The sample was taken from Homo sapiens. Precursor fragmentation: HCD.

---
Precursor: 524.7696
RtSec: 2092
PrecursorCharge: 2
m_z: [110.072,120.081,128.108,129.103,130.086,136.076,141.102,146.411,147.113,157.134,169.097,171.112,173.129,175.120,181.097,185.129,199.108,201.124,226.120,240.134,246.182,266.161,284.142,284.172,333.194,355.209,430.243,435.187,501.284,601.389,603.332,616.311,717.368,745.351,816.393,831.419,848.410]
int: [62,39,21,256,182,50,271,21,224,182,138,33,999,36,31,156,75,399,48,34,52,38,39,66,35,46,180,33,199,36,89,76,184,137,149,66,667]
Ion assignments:
mz,ion
147.113,y1 +K
284.172,y2 +H
355.209,y3 +A
603.332,y5 +TF
717.368,y6 +N
848.410,y7 +M
201.124,b2 +TV
129.103,y1-H2O
130.086,y1-NH3
266.161,y2-H2O
173.129,a2
110.072,Imm-H
120.081,Imm-F
Peptide matches:
  TVMNTFAHK	99%
PTMs: none; Calculated mass: 1047.5172 Da; Mass error: +7.1 ppm; Backbone bonds with an ion: 6 of 8; Source protein: Heat shock protein beta-7 (HSPB7, Q9UBY9); Protein positions: 117-125; Protein's organism: Homo sapiens; Residues whose order the peaks leave open: T1-V2, T5-F6
Another precursor seems to contribute: PATEKDLAEDAPWK [z=3] - b2 169.097, y2 333.194, y3 430.243, y4 501.284, y5 616.311, y6 745.351, y7 816.393